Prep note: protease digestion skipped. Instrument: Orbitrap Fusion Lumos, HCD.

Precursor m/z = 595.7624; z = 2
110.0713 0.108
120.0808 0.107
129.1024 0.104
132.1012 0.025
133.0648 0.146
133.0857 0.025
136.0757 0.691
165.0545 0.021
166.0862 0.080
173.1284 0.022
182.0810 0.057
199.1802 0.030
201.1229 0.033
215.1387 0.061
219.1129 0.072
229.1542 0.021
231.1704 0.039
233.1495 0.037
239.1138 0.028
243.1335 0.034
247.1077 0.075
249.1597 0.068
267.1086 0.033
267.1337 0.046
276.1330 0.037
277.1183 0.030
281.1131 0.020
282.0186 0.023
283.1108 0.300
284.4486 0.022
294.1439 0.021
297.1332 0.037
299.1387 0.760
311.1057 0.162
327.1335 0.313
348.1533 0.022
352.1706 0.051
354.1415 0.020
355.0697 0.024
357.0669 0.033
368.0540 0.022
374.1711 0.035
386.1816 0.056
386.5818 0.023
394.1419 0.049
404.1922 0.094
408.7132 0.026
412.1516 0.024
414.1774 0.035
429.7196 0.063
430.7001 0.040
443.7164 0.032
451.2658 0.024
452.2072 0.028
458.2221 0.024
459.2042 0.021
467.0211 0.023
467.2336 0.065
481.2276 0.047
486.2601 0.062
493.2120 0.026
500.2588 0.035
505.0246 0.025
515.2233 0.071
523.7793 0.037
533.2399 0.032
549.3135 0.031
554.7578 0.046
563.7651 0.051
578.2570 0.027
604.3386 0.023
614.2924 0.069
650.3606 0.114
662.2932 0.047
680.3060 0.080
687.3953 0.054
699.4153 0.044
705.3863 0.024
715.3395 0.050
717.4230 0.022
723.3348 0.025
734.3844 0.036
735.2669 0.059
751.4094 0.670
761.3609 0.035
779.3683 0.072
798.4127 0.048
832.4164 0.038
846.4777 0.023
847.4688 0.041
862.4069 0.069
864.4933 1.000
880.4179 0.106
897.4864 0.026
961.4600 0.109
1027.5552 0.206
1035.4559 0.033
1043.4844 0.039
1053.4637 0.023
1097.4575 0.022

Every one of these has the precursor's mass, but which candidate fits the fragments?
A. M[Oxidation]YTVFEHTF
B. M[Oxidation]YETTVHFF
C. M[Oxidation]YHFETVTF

It is A, M[Oxidation]YTVFEHTF.

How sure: high, 99%
Fragment assignments:
110.07 imm H
120.08 imm F
136.08 imm Y
166.09 y1
247.11 b2-CH4SO
267.13 y2
283.11 a2
311.11 b2
348.15 b3-CH4SO
386.18 y3-H2O
394.14 b3-H2O
404.19 y3
412.15 b3
414.18 int. FEH
493.21 b4-H2O
515.22 y4-H2O
533.24 y4
563.77 p-CH4SO^2+
662.29 y5-H2O
680.31 y5
723.33 b6-CH4SO
761.36 y6-H2O
779.37 y6
862.41 y7-H2O
880.42 y7
1043.48 y8
Likely interfering peptide: YYITTRVQF/2 at m/z 595.81, with y2 294.14, b2 327.13, y4 549.31, y5 650.36, y6 751.41, b6 798.41, y7 864.49, b7 897.49, y8 1027.56